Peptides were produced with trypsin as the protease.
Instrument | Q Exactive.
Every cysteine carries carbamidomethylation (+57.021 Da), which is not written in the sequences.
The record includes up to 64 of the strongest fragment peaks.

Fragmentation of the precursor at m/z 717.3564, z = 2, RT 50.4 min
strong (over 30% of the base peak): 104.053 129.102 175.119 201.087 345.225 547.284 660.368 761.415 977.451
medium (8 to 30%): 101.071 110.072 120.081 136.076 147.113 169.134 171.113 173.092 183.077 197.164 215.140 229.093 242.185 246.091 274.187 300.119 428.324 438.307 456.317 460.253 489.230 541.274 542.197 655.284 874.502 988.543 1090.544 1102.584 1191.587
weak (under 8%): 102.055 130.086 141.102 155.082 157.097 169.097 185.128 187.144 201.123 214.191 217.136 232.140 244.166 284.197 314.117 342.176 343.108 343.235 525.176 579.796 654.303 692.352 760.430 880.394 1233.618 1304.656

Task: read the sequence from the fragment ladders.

Precursor at m/z 717.3564 and 2+, hence neutral mass 1432.698 Da.

y ions: C-terminus first, starting mass water plus a proton (19.018):
y1 175.119: +156.101 = R
y3 345.225: +170.106 = a gap that could be A + V, or G + L/I
y4 460.253: +115.028 = a mass that would fit D
y5 547.284: +87.031 = S
y6 660.368: +113.084 = L/I
y7 761.415: +101.047 = T
y8 874.502: +113.087 = L/I
y9 988.543: +114.041 = N
y10 1102.584: +114.041 = N
y11 1233.618: +131.034 = M
y12 1304.656: +71.038 = A
MH+ minus the last y ion: 129.05 = E

Combined: EAMNNLTLS(115.028 Da)(170.106 Da)R. These steps give only the mass of each gap. Any L could be I.

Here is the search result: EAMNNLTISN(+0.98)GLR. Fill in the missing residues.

Gap 115.028 -> N(+0.98) (115.027)
Gap 170.106 -> GL (170.106)
The whole peptide comes to 1432.698 Da, against 1432.698 measured.

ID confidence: secure, 99%
Peak annotations: 102.055 [a1], 104.053 [Imm-M], 171.113 [internal GL], 173.092 [a2], 175.119 [y1], 183.077 [b2-H2O], 187.144 [internal LT-CO], 201.087 [b2], 201.123 [internal IS], 215.140 [internal LT], 229.093 [internal NN], 246.091 [internal MN], 314.117 [b3-H2O], 342.176 [internal NNL], 345.225 [y3], 460.253 [y4], 547.284 [y5], 655.284 [b6-H2O], 660.368 [y6], 761.415 [y7], 874.502 [y8], 988.543 [y9], 1102.584 [y10], 1233.618 [y11], 1304.656 [y12]